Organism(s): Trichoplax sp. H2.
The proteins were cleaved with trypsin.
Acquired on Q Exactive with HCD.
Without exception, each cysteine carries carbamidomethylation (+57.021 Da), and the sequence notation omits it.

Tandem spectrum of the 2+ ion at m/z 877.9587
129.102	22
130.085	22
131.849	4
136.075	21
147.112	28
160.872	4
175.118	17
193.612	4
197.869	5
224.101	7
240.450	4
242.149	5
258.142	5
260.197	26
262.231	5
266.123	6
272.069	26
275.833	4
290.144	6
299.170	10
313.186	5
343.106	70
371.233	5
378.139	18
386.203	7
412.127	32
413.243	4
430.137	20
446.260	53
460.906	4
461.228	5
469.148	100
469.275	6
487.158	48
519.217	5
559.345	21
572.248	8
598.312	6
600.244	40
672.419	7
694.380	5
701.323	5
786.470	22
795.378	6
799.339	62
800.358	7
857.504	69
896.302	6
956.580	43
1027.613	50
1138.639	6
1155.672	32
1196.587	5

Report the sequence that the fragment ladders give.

At charge 2+, a precursor m/z of 877.9587 gives a neutral mass of 1753.903 Da.

y series read C-terminus first; origin at water plus a proton (19.018):
y1 147.112: +128.094 = K
y2 260.197: +113.085 = L/I
y(n) 446.260: +186.063 = perhaps W, or A + D, or E + G (order unknown)
y(n) 559.345: +113.085 = L/I
y(n) 786.470: +227.125 = perhaps A + R, or L/I + N, or Q + V (order unknown)
y(n) 857.504: +71.034 = A
y(n) 956.580: +99.076 = V
y(n) 1027.613: +71.033 = A
y(n) 1155.672: +128.059 = Q
From the last y ion up to MH+: 599.24 = an unassigned stretch

The b series goes from the N-terminus, and its starting value is a proton (1.007):
b(n) 272.069: +271.062 = an unassigned stretch
b(n) 343.106: +71.037 = A
b(n) 430.137: +87.031 = S
b(n) 487.158: +57.021 = G
b(n) 600.244: +113.086 = L/I
b(n) 799.339: +199.095 = perhaps A + Q (order unknown)

Reading, N- to C-terminus: <271.062>ASGLQAVA<227.125>L<186.063>LK (unresolved stretches are given as masses). Mass does not tell L from I, so L stands for either.

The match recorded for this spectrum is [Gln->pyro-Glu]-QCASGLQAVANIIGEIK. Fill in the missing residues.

271.062: [Gln->pyro-Glu]-QC[Carbamidomethyl], 271.063 by calculation
227.125: NI, 227.127 by calculation
186.063: GE, 186.064 by calculation
Whole peptide: calculated 1753.903 Da, measured 1753.903.

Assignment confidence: secure, 99%
Interpreted peaks:
147.112: y1
260.197: y2
446.260: y4
559.345: y5
786.470: y7
857.504: y8
956.580: y9
1027.613: y10
1155.672: y11
272.069: b2
343.106: b3
430.137: b4
487.158: b5
600.244: b6
799.339: b8
129.102: y1-H2O
130.085: y1-NH3
371.233: y3-H2O
1138.639: y11-NH3
412.127: b4-H2O
469.148: b5-H2O
572.248: a6
242.149: int LQ
258.142: int SGL
299.170: int GLQ
313.186: int LQA
386.203: int SGLQ